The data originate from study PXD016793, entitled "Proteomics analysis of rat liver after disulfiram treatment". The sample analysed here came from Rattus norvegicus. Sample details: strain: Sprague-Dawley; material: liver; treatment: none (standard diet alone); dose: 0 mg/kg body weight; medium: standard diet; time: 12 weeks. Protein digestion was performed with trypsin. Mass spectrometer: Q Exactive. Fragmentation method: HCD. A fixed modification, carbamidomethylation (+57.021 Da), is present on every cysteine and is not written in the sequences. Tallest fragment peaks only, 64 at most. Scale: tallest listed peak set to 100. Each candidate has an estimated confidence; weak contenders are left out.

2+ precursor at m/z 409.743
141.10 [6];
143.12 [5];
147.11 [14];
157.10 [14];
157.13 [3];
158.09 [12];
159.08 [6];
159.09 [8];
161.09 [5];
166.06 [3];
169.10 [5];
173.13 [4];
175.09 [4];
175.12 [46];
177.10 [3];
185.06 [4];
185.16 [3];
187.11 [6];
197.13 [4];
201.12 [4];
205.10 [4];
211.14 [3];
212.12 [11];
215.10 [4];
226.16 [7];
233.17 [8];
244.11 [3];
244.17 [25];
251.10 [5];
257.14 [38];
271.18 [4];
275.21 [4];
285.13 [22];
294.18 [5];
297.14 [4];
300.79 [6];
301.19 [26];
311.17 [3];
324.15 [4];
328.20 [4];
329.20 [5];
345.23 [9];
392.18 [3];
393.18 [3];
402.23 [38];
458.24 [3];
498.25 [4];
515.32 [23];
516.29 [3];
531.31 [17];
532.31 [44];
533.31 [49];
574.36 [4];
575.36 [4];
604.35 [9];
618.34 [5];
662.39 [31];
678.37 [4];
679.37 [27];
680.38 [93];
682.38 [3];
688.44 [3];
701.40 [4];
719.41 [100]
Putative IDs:
- VGFITGPK	0.99
PTMs: none
Formula: C39H63N9O10
Monoisotopic mass: 817.4698 Da
Bonds covered: 7 of 7
Species: Rattus norvegicus
Stretches of unproven order: none
Assigned peaks: y1 147.11; y2 244.17; y3 301.19; y4 402.23; y5 515.32; y6 662.39; y7 719.41; b2 157.10; y2-H2O 226.16; y7-H2O 701.40